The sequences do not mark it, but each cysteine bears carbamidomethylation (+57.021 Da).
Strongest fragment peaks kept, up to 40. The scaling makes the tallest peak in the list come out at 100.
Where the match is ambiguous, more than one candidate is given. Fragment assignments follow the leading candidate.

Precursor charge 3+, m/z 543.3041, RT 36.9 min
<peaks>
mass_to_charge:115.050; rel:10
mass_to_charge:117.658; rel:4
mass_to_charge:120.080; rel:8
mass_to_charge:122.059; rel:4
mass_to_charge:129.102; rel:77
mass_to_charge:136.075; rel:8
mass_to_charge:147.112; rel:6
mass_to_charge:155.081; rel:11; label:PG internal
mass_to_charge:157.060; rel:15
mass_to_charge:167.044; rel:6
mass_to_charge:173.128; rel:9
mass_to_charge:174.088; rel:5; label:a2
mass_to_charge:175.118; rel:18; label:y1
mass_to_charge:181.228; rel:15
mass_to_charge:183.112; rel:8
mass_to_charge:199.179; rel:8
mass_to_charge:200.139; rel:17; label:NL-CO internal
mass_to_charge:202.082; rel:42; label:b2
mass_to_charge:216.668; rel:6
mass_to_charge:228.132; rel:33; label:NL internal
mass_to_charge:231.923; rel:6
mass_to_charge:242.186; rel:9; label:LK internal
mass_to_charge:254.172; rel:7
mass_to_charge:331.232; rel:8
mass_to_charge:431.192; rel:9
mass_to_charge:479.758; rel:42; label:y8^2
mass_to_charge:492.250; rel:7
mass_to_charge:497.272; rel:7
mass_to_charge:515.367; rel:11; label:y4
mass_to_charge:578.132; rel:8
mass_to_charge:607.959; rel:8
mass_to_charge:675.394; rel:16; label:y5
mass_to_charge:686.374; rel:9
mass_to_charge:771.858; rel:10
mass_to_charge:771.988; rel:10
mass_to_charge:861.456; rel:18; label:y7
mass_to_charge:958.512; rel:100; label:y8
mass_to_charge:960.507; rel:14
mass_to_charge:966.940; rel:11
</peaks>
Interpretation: SNLNLKPGECLKVR (probable)
Modified residues: only the fixed ones
Mass error: +1.8 ppm
Bonds covered: 6 of 13
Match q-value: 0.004
Source protein: Galectin-1 (Lgals1, P16045)
Order taken from the database: S1-N2, L3-K6, G8-E9, L11-V13

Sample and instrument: organism=Mus musculus. Cell proteins acetone-precipitated, dissolved in urea, trypsin-digested, reduced with DTT, alkylated with IAA, C18 cleanup; C18 Hypersil Gold 90 min gradient; Q Exactive DDA top7, CID with ion-trap fragment spectra; spectral counting. Digestion protease: trypsin. Run on Q Exactive.